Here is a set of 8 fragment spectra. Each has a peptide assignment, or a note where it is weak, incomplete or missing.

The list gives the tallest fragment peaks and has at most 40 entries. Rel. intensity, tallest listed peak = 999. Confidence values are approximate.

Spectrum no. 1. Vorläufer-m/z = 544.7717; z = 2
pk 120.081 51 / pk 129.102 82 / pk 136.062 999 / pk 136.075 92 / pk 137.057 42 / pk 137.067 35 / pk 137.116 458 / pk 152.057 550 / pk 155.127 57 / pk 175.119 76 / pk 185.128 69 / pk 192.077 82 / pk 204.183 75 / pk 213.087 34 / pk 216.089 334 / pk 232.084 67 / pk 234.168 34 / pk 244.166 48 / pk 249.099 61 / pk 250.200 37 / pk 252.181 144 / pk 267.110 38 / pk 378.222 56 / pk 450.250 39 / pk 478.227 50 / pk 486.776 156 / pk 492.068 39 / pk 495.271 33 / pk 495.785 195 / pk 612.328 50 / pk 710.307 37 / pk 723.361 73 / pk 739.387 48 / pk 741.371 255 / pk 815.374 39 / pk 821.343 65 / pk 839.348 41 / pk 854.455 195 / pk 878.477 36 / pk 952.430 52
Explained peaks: [(155.13, "y1 +K[Label:13C(6)15N(2)]"), (252.18, "y2 +P"), (710.31, "y6"), (839.35, "y7 +E"), (952.43, "y8 +I"), (250.20, "b2 +K[Label:13C(6)15N(2)]I"), (137.12, "y1-H2O"), (234.17, "y2-H2O"), (378.22, "y4-H3PO4"), (612.33, "y6-H3PO4"), (741.37, "y7-H3PO4"), (821.34, "y7-H2O"), (854.46, "y8-H3PO4"), (739.39, "b7-H3PO4"), (495.79, "parent-H3PO4^2+"), (120.08, "imm(F)")]
Sequence: K[Label:13C(6)15N(2)]IESFGS[Phospho]PK[Label:13C(6)15N(2)] (very likely)
Modifications: a heavy SILAC label on K1, phosphorylation on S7 and a heavy SILAC label on K9 | Formula: C33[13C]12H74N7[15N]4O17P | Bond coverage: 5 of 8

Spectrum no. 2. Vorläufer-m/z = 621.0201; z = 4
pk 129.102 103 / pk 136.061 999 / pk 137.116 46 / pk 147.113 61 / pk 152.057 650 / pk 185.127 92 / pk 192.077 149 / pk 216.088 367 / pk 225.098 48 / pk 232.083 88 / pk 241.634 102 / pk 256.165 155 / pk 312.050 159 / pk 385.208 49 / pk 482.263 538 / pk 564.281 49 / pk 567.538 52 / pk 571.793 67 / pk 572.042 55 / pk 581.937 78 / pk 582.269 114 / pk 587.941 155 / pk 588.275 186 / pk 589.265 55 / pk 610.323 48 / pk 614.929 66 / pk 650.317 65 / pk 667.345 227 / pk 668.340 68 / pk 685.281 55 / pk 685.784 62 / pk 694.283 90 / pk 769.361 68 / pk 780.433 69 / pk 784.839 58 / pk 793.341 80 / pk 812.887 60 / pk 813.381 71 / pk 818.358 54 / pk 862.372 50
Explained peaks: none made
Sequence: none found

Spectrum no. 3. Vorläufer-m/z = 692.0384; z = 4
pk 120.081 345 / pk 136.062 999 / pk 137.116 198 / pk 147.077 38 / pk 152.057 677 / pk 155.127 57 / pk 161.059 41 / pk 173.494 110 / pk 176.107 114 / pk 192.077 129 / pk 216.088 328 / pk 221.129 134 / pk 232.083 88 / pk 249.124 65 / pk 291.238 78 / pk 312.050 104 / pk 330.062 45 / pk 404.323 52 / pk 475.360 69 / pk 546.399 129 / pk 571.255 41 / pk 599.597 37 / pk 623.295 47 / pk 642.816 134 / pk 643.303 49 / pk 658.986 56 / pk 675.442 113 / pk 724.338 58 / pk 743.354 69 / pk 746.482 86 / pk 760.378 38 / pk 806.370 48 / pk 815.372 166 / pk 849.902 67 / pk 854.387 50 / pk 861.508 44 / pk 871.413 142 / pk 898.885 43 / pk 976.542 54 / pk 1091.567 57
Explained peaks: [(155.13, "y1 +K[Label:13C(6)15N(2)]"), (291.24, "y2 +K[Label:13C(6)15N(2)]"), (404.32, "y3 +L"), (475.36, "y4 +A"), (546.40, "y5 +A"), (675.44, "y6 +E"), (746.48, "y7 +A"), (861.51, "y8 +D"), (976.54, "y9 +D"), (1091.57, "y10 +D"), (249.12, "b2 +FT"), (743.35, "b6"), (871.41, "b7 +Q"), (137.12, "y1-H2O"), (898.89, "y17-H3PO4^2+"), (854.39, "b7-NH3"), (221.13, "a2"), (120.08, "imm(F)")]
Sequence: FTDK[Label:13C(6)15N(2)]DQQPS[Phospho]GS[Phospho]EGEDDDAEAALK[Label:13C(6)15N(2)]K[Label:13C(6)15N(2)] (near certain)
Modifications: a heavy SILAC label on K4, phosphorylation on S9, phosphorylation on S11, a heavy SILAC label on K23 and a heavy SILAC label on K24 | Formula: C88[13C]18H167N23[15N]6O52P2 | Bond coverage: 13 of 23

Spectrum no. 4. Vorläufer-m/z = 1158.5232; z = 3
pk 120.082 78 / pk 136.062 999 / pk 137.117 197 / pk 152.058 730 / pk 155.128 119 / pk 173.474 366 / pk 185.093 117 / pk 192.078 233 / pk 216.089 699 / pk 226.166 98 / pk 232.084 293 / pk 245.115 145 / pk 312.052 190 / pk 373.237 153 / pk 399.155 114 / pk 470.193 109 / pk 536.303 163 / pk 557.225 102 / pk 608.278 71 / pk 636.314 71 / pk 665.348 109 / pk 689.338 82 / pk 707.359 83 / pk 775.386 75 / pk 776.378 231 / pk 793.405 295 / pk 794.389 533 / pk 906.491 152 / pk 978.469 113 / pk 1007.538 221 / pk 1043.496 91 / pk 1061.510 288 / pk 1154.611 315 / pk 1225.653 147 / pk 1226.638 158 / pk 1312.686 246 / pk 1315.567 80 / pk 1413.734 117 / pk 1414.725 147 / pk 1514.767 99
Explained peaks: [(155.13, "y1 +K[Label:13C(6)15N(2)]"), (226.17, "y2 +A"), (373.24, "y3 +F"), (536.30, "y4 +Y"), (665.35, "y5 +E"), (793.41, "y6 +Q"), (906.49, "y7 +I"), (1007.54, "y8 +T"), (1154.61, "y9 +F"), (1225.65, "y10 +A"), (1312.69, "y11 +S"), (1413.73, "y12 +T"), (1514.77, "y13 +T"), (636.31, "b6"), (707.36, "b7 +A"), (794.39, "b8 +S"), (978.47, "b10 +PS"), (137.12, "y1-H2O"), (775.39, "y6-H2O"), (689.34, "b7-H2O"), (776.38, "b8-H2O"), (1061.51, "b11-H3PO4"), (185.09, "int SP"), (399.16, "int PEGD"), (470.19, "int PEEN"), (557.23, "int PEGDAS"), (120.08, "imm(F)"), (1226.64, "y10 isotope"), (1414.73, "y12 isotope")]
Sequence: K[Label:13C(6)15N(2)]TPEGDASPST[Phospho]PEENETTTTSAFTIQEYFAK[Label:13C(6)15N(2)] (likely); else K[Label:13C(6)15N(2)]TPEGDASPSTPEENET[Phospho]TTTSAFTIQEYFAK[Label:13C(6)15N(2)] (long shot); else K[Label:13C(6)15N(2)]TPEGDASPS[Phospho]TPEENETTTTSAFTIQEYFAK[Label:13C(6)15N(2)] (long shot); else K[Label:13C(6)15N(2)]TPEGDASPSTPEENETT[Phospho]TTSAFTIQEYFAK[Label:13C(6)15N(2)] (long shot)
The doubt is over which residue is modified.

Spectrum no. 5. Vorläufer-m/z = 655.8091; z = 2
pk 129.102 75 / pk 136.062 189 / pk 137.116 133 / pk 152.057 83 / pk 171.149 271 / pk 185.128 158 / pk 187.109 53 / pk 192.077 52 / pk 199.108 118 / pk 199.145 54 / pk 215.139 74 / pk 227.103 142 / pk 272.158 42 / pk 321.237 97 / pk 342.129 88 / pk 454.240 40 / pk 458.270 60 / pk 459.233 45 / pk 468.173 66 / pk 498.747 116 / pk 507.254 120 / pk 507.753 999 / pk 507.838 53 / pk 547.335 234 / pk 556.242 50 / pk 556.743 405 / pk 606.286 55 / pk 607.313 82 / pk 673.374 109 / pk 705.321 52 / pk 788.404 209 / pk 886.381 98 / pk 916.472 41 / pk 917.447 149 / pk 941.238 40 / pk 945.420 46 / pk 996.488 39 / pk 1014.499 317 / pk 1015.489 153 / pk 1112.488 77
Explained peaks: [(185.13, "y1 +R[Label:13C(6)15N(4)]"), (321.24, "y2 +K[Label:13C(6)15N(2)]"), (547.34, "y4 +PE"), (886.38, "y7 +DGS[Phospho]"), (1112.49, "y9 +PE"), (556.74, "y9^2+"), (199.15, "b2 +VV"), (673.37, "y6-H3PO4"), (788.40, "y7-H3PO4"), (917.45, "y8-H3PO4"), (459.23, "y8-H3PO4^2+"), (1014.50, "y9-H3PO4"), (507.75, "y9-H3PO4^2+"), (171.15, "a2"), (199.11, "int PE-CO"), (227.10, "int PE"), (342.13, "int PED"), (1015.49, "y9-H3PO4 isotope")]
Sequence: VVPEDGS[Phospho]PEK[Label:13C(6)15N(2)]R[Label:13C(6)15N(4)] (near certain)
Modifications: phosphorylation on S7, a heavy SILAC label on K10 and a heavy SILAC label on R11 | Formula: C39[13C]12H86N9[15N]6O22P | Bond coverage: 5 of 10

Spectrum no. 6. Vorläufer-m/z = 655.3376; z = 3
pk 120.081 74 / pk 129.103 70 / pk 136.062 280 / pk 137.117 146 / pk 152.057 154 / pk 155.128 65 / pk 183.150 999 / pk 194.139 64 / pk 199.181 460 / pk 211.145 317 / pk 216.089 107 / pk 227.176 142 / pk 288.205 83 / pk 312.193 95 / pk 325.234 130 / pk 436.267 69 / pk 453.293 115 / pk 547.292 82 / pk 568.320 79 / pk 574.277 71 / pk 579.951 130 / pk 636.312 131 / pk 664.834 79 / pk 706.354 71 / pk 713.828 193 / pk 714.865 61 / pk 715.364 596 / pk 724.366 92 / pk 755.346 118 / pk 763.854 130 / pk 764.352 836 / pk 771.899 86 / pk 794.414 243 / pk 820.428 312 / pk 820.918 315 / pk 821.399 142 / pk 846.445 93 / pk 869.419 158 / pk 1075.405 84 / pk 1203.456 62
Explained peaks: [(155.13, "y1 +K[Label:13C(6)15N(2)]"), (325.23, "y3 +LG"), (453.29, "y4 +Q"), (568.32, "y5 +D"), (794.41, "y7 +PE"), (713.83, "y13^2+"), (764.35, "y14^2+ +T"), (869.42, "y16^2+ +PI"), (579.95, "y16^3+"), (227.18, "b2 +LI"), (137.12, "y1-H2O"), (194.14, "y2-H2O"), (436.27, "y4-NH3"), (664.83, "y13-H3PO4^2+"), (715.36, "y14-H3PO4^2+"), (755.35, "y14-H2O^2+"), (771.90, "y15-H3PO4^2+"), (199.18, "a2"), (183.15, "int IP-CO"), (211.15, "int IP"), (312.19, "int PIT")]
Sequence: LIPITGGNAR[Label:13C(6)15N(4)]S[Phospho]PEDQLGK[Label:13C(6)15N(2)] (near certain)
Modifications: a heavy SILAC label on R10, phosphorylation on S11 and a heavy SILAC label on K18 | Formula: C68[13C]12H137N18[15N]6O30P | Bond coverage: 8 of 17

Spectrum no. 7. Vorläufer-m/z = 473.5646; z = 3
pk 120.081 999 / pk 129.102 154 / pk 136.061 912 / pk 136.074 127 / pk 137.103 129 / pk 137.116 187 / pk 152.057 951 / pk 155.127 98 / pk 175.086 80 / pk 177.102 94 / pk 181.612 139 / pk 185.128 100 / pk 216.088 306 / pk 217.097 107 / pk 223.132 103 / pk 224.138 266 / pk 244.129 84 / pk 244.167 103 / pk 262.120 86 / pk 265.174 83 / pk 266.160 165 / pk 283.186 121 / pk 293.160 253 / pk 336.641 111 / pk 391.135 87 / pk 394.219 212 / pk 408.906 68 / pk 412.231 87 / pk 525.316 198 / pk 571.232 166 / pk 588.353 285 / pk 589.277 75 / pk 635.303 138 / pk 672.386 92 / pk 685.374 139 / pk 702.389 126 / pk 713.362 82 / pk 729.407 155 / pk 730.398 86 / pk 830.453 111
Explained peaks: [(155.13, "y1 +K[Label:13C(6)15N(2)]"), (283.19, "y2 +Q"), (412.23, "y3 +E"), (525.32, "y4 +I"), (672.39, "y5 +F"), (729.41, "y6 +G"), (830.45, "y7 +T"), (224.14, "b2 +R[Label:13C(6)15N(4)]G"), (391.14, "b3 +S[Phospho]"), (137.12, "y1-H2O"), (265.17, "y2-H2O"), (266.16, "y2-NH3"), (394.22, "y3-H2O"), (589.28, "y10-H2O^2+"), (293.16, "b3-H3PO4"), (571.23, "b5-H2O"), (336.64, "b6-H2O^2+"), (120.08, "imm(F)"), (730.40, "y6 isotope")]
Sequence: R[Label:13C(6)15N(4)]GS[Phospho]PTTGFIEQK[Label:13C(6)15N(2)] (near certain)
Modifications: a heavy SILAC label on R1, phosphorylation on S3 and a heavy SILAC label on K12 | Formula: C45[13C]12H94N11[15N]6O22P | Bond coverage: 9 of 11

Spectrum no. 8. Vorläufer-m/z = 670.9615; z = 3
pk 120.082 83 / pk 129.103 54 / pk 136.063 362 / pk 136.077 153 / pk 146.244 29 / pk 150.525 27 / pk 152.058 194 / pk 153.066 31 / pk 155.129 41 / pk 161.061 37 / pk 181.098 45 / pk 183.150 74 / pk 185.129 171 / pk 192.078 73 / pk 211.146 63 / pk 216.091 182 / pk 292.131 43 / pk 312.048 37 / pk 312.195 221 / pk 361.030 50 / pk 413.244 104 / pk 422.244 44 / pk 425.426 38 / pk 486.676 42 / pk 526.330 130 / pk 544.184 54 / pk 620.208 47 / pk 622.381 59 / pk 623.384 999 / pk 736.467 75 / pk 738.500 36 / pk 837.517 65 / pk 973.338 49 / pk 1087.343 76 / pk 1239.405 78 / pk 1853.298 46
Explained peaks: [(185.13, "y1 +R[Label:13C(6)15N(4)]"), (413.24, "y3 +ID"), (526.33, "y4 +L"), (623.38, "y5 +P"), (312.20, "y5^2+"), (736.47, "y6 +L"), (837.52, "y7 +T"), (1087.34, "b9"), (544.18, "b9^2+"), (183.15, "int LP-CO"), (211.15, "int LP"), (136.08, "imm(Y)")]
Sequence: SQSSHS[Phospho]YDDSTLPLIDR[Label:13C(6)15N(4)] (long shot); else SQS[Phospho]SHSYDDSTLPLIDR[Label:13C(6)15N(4)] (long shot); else SQSS[Phospho]HSYDDSTLPLIDR[Label:13C(6)15N(4)] (long shot); else SQSSHSY[Phospho]DDSTLPLIDR[Label:13C(6)15N(4)] (long shot)
The doubt is over which residue is modified.

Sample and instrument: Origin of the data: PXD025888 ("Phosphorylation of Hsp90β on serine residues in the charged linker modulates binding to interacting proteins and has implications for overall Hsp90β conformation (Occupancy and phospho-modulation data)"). The origin of the sample is Homo sapiens. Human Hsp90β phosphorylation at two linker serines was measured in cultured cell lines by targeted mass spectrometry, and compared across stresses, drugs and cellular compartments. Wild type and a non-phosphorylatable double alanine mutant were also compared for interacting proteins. The measurements were made on Orbitrap Fusion.